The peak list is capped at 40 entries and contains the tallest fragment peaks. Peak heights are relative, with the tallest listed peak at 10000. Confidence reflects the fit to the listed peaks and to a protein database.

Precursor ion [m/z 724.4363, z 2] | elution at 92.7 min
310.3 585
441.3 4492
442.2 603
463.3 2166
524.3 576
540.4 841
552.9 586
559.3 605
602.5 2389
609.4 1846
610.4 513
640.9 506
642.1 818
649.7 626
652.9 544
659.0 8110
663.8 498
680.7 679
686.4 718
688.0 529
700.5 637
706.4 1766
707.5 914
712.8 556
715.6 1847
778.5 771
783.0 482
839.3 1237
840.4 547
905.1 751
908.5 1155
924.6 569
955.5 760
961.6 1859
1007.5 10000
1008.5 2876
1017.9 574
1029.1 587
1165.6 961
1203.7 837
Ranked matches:
- RAAPQPSTVVPVLL, probability 0.90
Matched intensity: 59% | Bond coverage: 5 of 13 | Source protein: von Willebrand factor A domain-containing protein 7 (VWA7, Q9Y334) | Residues: 714-727 | Protein's organism: Homo sapiens
Peak labels: b10 = 1007.5 | b13++ = 659.0 | y4 = 441.3 | b10 13C = 1008.5 | b12++ = 602.5 | prec-H2O++ = 715.6 | b9 = 908.5 | y5 = 540.4 | b12 = 1203.7 | y4 13C = 442.2 | b5 = 524.3 | y9 = 924.6

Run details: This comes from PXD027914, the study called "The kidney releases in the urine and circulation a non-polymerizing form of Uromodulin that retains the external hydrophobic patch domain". The sample derives from Homo sapiens. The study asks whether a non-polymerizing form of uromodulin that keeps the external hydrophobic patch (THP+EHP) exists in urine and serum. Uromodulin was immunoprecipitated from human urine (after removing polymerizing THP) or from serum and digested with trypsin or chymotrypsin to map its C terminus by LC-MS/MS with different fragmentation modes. Experimental condition: method: Orbitrap Fusion Lumos, chymotrypsin digest, CID. Proteolytic enzyme: chymotrypsin. Fragmentation technique: CID. Fragment masses are of low resolution, good to about 0.5 m/z.